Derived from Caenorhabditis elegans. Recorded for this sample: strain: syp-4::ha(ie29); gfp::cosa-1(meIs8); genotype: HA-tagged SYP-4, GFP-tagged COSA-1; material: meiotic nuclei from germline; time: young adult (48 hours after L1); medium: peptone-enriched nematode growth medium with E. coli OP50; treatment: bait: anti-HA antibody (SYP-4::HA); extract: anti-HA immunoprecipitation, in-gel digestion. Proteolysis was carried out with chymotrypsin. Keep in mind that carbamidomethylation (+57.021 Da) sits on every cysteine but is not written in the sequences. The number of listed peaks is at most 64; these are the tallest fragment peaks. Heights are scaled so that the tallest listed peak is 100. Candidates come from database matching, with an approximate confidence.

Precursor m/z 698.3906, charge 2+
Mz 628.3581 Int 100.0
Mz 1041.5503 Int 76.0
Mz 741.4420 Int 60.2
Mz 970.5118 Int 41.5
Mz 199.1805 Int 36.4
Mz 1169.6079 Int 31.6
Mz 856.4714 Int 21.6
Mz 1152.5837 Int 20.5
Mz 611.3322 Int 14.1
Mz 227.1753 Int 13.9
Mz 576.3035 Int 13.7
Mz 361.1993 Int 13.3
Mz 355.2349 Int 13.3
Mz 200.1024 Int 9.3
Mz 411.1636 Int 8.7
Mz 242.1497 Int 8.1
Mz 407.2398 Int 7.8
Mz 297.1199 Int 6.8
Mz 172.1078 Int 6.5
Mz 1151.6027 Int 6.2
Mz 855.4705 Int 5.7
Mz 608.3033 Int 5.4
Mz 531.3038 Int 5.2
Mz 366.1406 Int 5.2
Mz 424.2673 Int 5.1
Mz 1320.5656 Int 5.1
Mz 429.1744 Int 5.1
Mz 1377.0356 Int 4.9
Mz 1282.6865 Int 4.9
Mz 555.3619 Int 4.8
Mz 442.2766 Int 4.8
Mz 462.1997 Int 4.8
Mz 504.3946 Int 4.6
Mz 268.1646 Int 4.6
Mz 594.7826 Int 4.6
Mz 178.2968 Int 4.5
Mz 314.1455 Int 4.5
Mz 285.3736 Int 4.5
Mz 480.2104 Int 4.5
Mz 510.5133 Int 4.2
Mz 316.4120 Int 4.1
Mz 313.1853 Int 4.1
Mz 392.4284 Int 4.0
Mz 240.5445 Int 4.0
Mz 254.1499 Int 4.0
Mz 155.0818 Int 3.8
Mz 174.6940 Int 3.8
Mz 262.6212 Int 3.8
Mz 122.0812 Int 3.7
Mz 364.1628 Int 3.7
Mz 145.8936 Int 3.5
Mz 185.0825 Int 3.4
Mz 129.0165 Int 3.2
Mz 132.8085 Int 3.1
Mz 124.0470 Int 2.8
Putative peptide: LLQANDLPAVRW [0.99]
Modifications: none
Chemical formula: C64H102N18O17
Calculated mass: 1394.7670 Da
Matched intensity: 79%
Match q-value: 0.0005
From protein: T-complex protein 1 subunit epsilon (cct-5, P47209)
Residues: 312-323
Taxon: Caenorhabditis elegans
Precursor neutral mass: 1394.767 Da
Cleavage: one end was not made by the enzyme
Residues whose order the peaks leave open: A9-V10, R11-W12
Peak annotations: 172.1078 internal QA-CO, 199.1805 a2, 200.1024 internal QA, 227.1753 b2, 242.1497 internal LQ, 268.1646 internal PAV, 313.1853 internal LQA, 314.1455 internal QAN, 355.2349 b3, 361.1993 y2, 424.2673 internal PAVR, 429.1744 internal QAND, 531.3038 y4, 576.3035 y10-H2O^2, 611.3322 y5-NH3, 628.3581 y5, 741.4420 y6, 856.4714 y7, 970.5118 y8, 1041.5503 y9, 1151.6027 y10-H2O, 1152.5837 y10-NH3, 1169.6079 y10, 1282.6865 y11